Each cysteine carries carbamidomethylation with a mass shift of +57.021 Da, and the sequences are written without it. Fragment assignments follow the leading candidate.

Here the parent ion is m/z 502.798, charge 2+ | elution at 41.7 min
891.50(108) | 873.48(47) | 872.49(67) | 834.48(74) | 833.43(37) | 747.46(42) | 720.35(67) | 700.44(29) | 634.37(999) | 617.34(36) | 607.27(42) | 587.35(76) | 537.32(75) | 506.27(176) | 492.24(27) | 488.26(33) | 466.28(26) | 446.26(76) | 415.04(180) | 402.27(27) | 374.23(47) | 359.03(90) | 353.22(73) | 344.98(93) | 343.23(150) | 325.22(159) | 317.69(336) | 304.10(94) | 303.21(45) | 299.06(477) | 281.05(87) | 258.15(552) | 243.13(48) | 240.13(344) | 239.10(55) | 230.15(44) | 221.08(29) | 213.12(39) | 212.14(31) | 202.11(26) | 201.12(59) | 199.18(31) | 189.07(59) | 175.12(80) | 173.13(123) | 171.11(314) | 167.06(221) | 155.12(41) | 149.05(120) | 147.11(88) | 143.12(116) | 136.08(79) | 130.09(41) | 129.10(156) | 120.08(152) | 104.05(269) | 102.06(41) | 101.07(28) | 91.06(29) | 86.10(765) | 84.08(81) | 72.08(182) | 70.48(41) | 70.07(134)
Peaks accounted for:
- 147.11: y1 +K
- 466.28: y3 +YR
- 537.32: y4 +A
- 634.37: y5 +P
- 317.69: y5^2+
- 747.46: y6 +L
- 374.23: y6^2+
- 834.48: y7 +S
- 891.50: y8 +G
- 446.26: y8^2+
- 171.11: b2 +LG
- 258.15: b3 +S
- 129.10: y1-H2O
- 130.09: y1-NH3
- 617.34: y5-NH3
- 240.13: b3-H2O
- 353.22: b4-H2O
- 143.12: a2
- 230.15: a3
- 173.13: internal SL-CO
- 201.12: internal SL
- 488.26: internal PAYR
- 70.07: immonium P
- 84.08: immonium K-NH3
- 86.10: immonium L/I
- 136.08: immonium Y
Interpretation: LGSLPAYRK (99%)
Chemical formula: C46H77N13O12; Calculated monoisotopic mass: 1003.5815 Da; Intensity explained: 58%; Bond coverage: 7 of 8; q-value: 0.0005; Taxon: Ectocarpus siliculosus; Measured neutral mass: 1003.581 Da; Termini: one end was not made by the enzyme; Residues the ladder does not order: Y7-R8

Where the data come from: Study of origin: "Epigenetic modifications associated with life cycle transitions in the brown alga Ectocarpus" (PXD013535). Biological source: Ectocarpus siliculosus. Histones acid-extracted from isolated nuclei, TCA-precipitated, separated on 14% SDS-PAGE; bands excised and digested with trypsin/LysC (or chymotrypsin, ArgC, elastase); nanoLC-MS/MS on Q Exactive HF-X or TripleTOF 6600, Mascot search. Digest: trypsin. Setup: Q Exactive HF-X, HCD.